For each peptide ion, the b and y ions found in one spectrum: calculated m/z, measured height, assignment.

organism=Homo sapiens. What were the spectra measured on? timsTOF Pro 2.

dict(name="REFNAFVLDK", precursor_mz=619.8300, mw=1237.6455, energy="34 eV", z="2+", mz=[262.140, 375.224, 433.219, 547.262, 618.299, 765.368, 806.441, 864.436, 977.520, 1092.547], relInt=[993, 720, 648, 623, 599, 618, 430, 569, 999, 454], annotation=["y2", "y3", "b3", "b4", "b5", "b6", "y7", "b7", "b8", "b9"])

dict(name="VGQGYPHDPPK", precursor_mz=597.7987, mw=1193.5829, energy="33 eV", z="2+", mz=[244.166, 285.156, 341.218, 342.177, 456.245, 505.241, 690.357, 853.420, 854.379, 910.442, 1038.500, 1048.485, 1095.522], relInt=[686, 576, 999, 410, 253, 327, 691, 759, 649, 589, 511, 60, 184], annotation=["y2", "b3", "y3", "b4", "y4", "b5", "y6", "y7", "b8", "y8", "y9", "b10", "y10"])

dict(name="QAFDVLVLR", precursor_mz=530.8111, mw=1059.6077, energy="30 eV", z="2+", mz=[288.203, 387.271, 500.355, 599.424, 714.451, 861.519, 932.556], relInt=[351, 382, 999, 197, 336, 349, 234], annotation=["y2", "y3", "y4", "y5", "y6", "y7", "y8"])

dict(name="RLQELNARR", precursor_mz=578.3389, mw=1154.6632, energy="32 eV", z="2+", mz=[527.294, 640.378, 754.421, 758.427, 825.458, 886.485, 981.559, 999.569], relInt=[511, 629, 834, 999, 527, 967, 684, 810], annotation=["b4", "b5", "b6", "y6", "b7", "y7", "b8", "y8"])

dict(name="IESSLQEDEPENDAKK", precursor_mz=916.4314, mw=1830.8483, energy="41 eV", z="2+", mz=[530.282, 658.341, 787.383, 801.410, 930.453, 1302.581], relInt=[496, 856, 720, 74, 999, 366], annotation=["b5", "b6", "b7", "y7", "y8", "y11"])

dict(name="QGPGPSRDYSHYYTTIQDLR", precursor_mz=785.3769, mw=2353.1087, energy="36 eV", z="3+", mz=[288.203, 531.289, 591.768, 644.373, 655.330, 673.300, 745.420, 754.831, 780.378, 795.374, 805.355, 846.468, 958.438, 976.450, 1007.984, 1009.531, 1033.964, 1045.470, 1085.022, 1172.595], relInt=[930, 420, 539, 599, 326, 811, 302, 841, 999, 326, 653, 544, 524, 890, 682, 519, 450, 564, 870, 104], annotation=["y2", "y4", "b11^2", "y5", "y10^2", "b12^2", "y6", "b13^2", "y12^2", "b8", "b14^2", "y7", "b9", "b17^2", "y16^2", "y8", "b18^2", "b10", "y18^2", "y9"])

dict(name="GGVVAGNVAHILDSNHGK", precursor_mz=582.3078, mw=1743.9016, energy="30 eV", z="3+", mz=[510.765, 542.268, 546.283, 681.350, 716.868, 766.402, 770.379, 883.463, 1020.522, 1091.559], relInt=[515, 562, 838, 999, 650, 484, 354, 791, 265, 848], annotation=["y9^2", "y5", "y10^2", "y13^2", "y14^2", "y15^2", "y7", "y8", "y9", "y10"])

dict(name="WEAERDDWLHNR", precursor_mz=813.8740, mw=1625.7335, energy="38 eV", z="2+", mz=[725.384, 787.337, 840.411, 955.438, 1088.443], relInt=[909, 860, 835, 639, 999], annotation=["y5", "b6", "y6", "y7", "b8"])

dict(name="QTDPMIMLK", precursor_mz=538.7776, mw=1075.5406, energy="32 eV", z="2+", mz=[260.197, 391.237, 442.193, 504.321, 573.234, 635.362, 686.318, 732.415, 817.358, 847.442, 948.489], relInt=[605, 920, 620, 479, 831, 899, 505, 999, 605, 631, 315], annotation=["y2", "y3", "b4", "y4", "b5", "y5", "b6", "y6", "b7", "y7", "y8"])

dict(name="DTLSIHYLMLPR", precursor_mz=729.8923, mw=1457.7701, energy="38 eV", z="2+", mz=[272.172, 417.198, 516.296, 629.380, 667.341, 792.444, 830.404, 929.503, 943.488, 1042.587, 1129.619, 1187.613], relInt=[513, 551, 373, 589, 346, 572, 454, 999, 589, 400, 448, 556], annotation=["y2", "b4", "y4", "y5", "b6", "y6", "b7", "y7", "b8", "y8", "y9", "b10"])

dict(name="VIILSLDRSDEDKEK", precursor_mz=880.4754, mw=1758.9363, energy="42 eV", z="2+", mz=[276.155, 326.244, 439.328, 639.444, 648.320, 754.471, 1112.631], relInt=[919, 714, 555, 967, 690, 999, 777], annotation=["y2", "b3", "b4", "b6", "y5", "b7", "b10"])